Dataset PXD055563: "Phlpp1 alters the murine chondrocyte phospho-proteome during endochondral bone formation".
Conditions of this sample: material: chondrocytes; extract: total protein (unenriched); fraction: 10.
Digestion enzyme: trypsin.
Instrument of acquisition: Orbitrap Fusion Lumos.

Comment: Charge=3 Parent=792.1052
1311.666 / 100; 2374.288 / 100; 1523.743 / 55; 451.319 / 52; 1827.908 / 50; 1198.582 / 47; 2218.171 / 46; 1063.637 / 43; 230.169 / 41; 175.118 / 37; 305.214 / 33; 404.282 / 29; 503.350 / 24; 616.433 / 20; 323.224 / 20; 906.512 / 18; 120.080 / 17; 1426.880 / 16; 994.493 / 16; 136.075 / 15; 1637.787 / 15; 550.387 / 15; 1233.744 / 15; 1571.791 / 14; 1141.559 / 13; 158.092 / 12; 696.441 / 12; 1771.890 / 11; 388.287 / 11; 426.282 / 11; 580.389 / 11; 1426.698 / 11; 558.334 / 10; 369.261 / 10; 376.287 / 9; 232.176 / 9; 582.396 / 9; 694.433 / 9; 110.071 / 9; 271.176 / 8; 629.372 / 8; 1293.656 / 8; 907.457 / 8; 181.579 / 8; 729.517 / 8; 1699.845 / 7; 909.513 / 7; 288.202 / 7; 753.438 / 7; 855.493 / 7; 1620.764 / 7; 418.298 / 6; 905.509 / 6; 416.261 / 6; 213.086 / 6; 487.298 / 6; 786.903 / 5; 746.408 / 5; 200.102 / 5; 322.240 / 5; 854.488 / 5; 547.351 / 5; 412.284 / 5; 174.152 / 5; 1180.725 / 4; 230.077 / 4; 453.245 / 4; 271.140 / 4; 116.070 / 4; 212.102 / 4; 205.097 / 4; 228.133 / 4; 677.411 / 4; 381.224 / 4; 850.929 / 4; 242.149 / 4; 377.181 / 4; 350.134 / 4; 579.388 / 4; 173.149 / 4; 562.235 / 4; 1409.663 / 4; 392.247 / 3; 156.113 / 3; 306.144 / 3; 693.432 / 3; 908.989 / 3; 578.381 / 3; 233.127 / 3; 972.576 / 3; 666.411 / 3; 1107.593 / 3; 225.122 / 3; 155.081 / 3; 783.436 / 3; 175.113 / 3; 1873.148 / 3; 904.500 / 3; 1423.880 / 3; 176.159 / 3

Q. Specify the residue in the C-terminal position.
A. Arginine (R)

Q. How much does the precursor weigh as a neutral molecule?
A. Multiplying (m/z − 1.00728) by 3 gives a neutral mass of 2373.294 Da.

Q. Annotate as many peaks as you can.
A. y1 175.118, y2 288.202, y3 416.261, y4 487.298, y5 558.334, y6 629.372, y8 907.457, y9 994.493, y10 1141.559, y11 1198.582, y12 1311.666, y13 1426.698, y14 1523.743, y15 1637.787, b1^2 369.261, b2^2 426.282, b4 1063.637, b6 1233.744, b11^2 908.989, y1-NH3 158.092, y2-NH3 271.176, y12-H2O 1293.656, y13-NH3 1409.663, y15-NH3 1620.764, prec 2374.288, int AAQ 271.140, int YAA 306.144, int FSD 350.134, int YAAA 377.181, imm(F) 120.080, imm(Y) 136.075, intact tag 305.214

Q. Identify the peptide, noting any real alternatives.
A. (tmtpro)-K(tmtpro)NPDLGFSDYAAAQLR
Match probability: 99%
Also possible: n/a

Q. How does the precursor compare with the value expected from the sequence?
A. Theoretical m/z = 792.1052, thus error = 0.0 ppm.

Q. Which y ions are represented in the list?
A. y1, y2, y3, y4, y5, y6, y8, y9, y10, y11, y12, y13, y14 and y15.

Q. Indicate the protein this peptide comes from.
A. Pre-mRNA-splicing factor SYF2 (Syf2, Q9D198), residues 117 to 132.